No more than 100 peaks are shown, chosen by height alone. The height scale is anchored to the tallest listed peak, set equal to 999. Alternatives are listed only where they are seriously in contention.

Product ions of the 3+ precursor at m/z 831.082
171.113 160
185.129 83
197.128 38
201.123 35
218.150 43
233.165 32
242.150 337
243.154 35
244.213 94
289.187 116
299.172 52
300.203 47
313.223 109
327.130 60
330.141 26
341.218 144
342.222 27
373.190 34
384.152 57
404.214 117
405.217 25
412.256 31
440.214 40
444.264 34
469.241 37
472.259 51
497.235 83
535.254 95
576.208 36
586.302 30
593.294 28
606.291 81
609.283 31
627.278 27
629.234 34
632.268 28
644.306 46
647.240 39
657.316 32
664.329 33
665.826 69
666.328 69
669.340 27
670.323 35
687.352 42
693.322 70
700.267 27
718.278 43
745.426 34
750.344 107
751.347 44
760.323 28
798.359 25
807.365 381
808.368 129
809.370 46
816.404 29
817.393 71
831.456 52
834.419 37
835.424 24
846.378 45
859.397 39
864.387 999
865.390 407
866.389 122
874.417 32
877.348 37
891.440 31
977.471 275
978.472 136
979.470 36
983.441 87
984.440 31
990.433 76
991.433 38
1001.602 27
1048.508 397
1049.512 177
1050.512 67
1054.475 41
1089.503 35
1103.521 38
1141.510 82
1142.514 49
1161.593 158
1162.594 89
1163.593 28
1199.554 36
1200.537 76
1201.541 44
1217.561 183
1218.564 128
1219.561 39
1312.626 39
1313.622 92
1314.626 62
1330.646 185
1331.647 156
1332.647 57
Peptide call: GLAVMNTFGPDNIIAIGGGSAMDAAK
Confidence: 0.99
Competing matches: none close
Modified residues: none | Matched intensity: 81% | Bonds covered: 22 of 25 | Observed mass: 2490.224 Da | Residues the ladder does not order: G1-L2, P10-D11, A25-K26
Peak assignments:
mz,ion
171.113,b2
185.129,LA internal
201.123,y2-NH3
218.150,y2
242.150,b3
243.154,b3 isotope
289.187,y3
299.172,AIGG internal
313.223,a4
327.130,PDN internal
341.218,b4
342.222,b4 isotope
384.152,GPDN internal
404.214,y4
405.217,y4 isotope
412.256,NIIA internal
440.214,PDNI internal
444.264,a5
472.259,b5
535.254,y5
586.302,b6
606.291,y6
669.340,b7-H2O
670.323,b7-NH3
687.352,b7
693.322,y7
750.344,y8
751.347,y8 isotope
807.365,y9
808.368,y9 isotope
809.370,y9 2nd isotope
816.404,b8-H2O
817.393,b8-NH3
834.419,b8
835.424,b8 isotope
846.378,y10-H2O
864.387,y10
865.390,y10 isotope
866.389,y10 2nd isotope
874.417,b9-NH3
891.440,b9
977.471,y11
978.472,y11 isotope
979.470,y11 2nd isotope
1048.508,y12
1049.512,y12 isotope
1050.512,y12 2nd isotope
1103.521,b11
1161.593,y13
1162.594,y13 isotope
1163.593,y13 2nd isotope
1199.554,b12-H2O
1200.537,b12-NH3
1201.541,b12-NH3 isotope
1217.561,b12
1218.564,b12 isotope
1219.561,b12 2nd isotope
1312.626,b13-H2O
1313.622,b13-NH3
1314.626,b13-NH3 isotope
1330.646,b13
1331.647,b13 isotope
1332.647,b13 2nd isotope

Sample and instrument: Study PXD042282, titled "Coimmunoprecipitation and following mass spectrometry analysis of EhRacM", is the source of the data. The sample under study is from Entamoeba histolytica HM-1:IMSS. Sample details: strain: HM-1:IMSS; material: trophozoites; genotype: empty vector (pEhEx-HA mock); treatment: DSP crosslinking; medium: BIS medium; extract: anti-HA co-immunoprecipitation eluate. Enzyme used for proteolysis: trypsin. Spectra were acquired on Orbitrap Fusion Lumos.